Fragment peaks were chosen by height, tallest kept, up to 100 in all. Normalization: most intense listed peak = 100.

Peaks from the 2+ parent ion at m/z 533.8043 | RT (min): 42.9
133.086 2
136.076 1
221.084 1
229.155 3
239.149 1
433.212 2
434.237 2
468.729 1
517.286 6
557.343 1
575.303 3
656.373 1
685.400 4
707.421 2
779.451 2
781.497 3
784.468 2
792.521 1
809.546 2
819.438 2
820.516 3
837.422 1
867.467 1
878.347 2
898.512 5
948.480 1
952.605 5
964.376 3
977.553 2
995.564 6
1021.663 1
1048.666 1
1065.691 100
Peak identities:
y5 557.343
y6 685.400
b7 779.451
y7 784.468
y8 898.512
b9 977.553
y9 995.564
Likeliest peptide: APNVQRIPTA
Match probability: 90%
Other contenders: none found
PTMs: none | Precursor mass error: +0.9 ppm | Matched intensity: 12% | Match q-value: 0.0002 | From protein: RNA-binding protein 47 (RBM47, A0AV96) | Taxon: Homo sapiens | Precursor neutral mass: 1065.594 Da | Stretches of unproven order: R6-I7, P8-T9

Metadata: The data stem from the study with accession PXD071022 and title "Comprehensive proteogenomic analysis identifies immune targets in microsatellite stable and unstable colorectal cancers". Material from Homo sapiens was analysed. Conditions of this sample: material: primary tumor tissue (large intestine); clinical group: mucinous adenocarcinoma; extract: HLA class I peptides (W6/32 immunoprecipitation). Note that the peptides were measured with no protease digestion. Instrument for these spectra: Orbitrap Ascend.